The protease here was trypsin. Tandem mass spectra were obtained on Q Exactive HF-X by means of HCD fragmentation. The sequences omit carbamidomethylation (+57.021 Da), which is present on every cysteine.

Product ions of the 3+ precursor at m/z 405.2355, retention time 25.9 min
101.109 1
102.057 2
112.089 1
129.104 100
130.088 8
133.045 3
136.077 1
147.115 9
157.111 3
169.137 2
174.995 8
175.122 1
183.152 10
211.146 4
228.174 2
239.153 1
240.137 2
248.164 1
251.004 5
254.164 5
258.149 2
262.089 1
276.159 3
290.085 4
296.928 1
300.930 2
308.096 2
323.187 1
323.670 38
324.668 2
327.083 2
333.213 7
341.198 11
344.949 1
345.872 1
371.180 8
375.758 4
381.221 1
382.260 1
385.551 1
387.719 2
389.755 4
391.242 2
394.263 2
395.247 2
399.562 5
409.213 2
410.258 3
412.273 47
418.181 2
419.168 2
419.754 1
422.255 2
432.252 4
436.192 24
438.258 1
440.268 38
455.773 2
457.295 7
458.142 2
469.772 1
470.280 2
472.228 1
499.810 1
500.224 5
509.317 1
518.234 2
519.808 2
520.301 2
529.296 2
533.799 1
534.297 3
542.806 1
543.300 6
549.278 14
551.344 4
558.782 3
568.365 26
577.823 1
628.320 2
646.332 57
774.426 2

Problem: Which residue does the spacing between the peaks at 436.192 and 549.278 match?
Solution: Gap: 113.086 | Match: leucine or isoleucine (L/I) | Residue mass: 113.084

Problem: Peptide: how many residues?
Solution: Number of residues: 10.

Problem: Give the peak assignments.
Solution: [(147.115, "y1 +K"), (276.159, "y2 +E"), (436.192, "y3 +C"), (549.278, "y4 +I"), (646.332, "y5 +P"), (323.670, "y5^2"), (774.426, "y6 +K"), (387.719, "y6^2"), (529.296, "y9^2 +PSV"), (254.164, "b2 +RP"), (341.198, "b3 +S"), (440.268, "b4 +V"), (568.365, "b5 +K"), (333.213, "b6^2 +P"), (389.755, "b7^2 +I"), (469.772, "b8^2 +C"), (534.297, "b9^2 +E"), (129.104, "y1-H2O"), (130.088, "y1-NH3"), (258.149, "y2-H2O"), (418.181, "y3-H2O"), (419.168, "y3-NH3"), (628.320, "y5-H2O"), (323.187, "b3-H2O"), (422.255, "b4-H2O"), (412.273, "a4"), (399.562, "prec-NH3^3"), (183.152, "internal PI-CO"), (211.146, "internal PI"), (228.174, "internal VK"), (262.089, "internal CE-CO"), (290.085, "internal CE"), (371.180, "internal PIC"), (500.224, "internal PICE"), (509.317, "internal PSVKP"), (101.109, "K immonium"), (102.057, "E immonium"), (112.089, "R-NH3 immonium"), (133.045, "C(cam) immonium")]

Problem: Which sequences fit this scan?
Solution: RPSVKPICEK
Probability correct: 99%

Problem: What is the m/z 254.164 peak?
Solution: m/z 254.164: b2, the first 2 residues (RP), charge 1+.